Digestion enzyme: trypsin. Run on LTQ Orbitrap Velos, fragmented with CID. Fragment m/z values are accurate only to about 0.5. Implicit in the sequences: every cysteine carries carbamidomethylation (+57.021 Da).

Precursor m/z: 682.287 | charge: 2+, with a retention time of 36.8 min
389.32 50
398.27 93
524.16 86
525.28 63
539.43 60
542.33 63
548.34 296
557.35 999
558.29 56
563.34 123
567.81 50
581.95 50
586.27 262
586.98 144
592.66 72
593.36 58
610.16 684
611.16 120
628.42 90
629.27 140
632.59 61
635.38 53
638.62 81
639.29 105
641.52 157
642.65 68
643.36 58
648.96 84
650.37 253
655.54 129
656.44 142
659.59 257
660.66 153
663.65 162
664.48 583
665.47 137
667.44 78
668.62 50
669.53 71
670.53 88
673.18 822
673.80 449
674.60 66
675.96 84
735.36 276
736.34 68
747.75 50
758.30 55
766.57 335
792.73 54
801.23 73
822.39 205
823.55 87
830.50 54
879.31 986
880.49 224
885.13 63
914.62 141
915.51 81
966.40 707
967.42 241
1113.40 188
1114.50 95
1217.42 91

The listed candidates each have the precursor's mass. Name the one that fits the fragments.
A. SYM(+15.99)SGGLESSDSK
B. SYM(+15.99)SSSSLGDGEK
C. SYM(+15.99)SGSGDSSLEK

Answer: C
Tally of matched b and y ions: 9 for A, 9 for B and 14 for C.

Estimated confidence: 0.99
Assigned peaks: y3 = 389.32, y5 = 563.34, y7 = 735.36, y8 = 822.39, y9 = 879.31, y10 = 966.40, y11 = 1113.40, y11++ = 557.35, b3 = 398.27, b6 = 629.27, b8 = 801.23, b12 = 1217.42, y11-H2O++ = 548.34, b5-H2O = 524.16, precursor-H2O++ = 673.18, y7 iso1 = 736.34, y8 iso1 = 823.55, y9 iso1 = 880.49, y10 iso1 = 967.42, y11 iso1 = 1114.50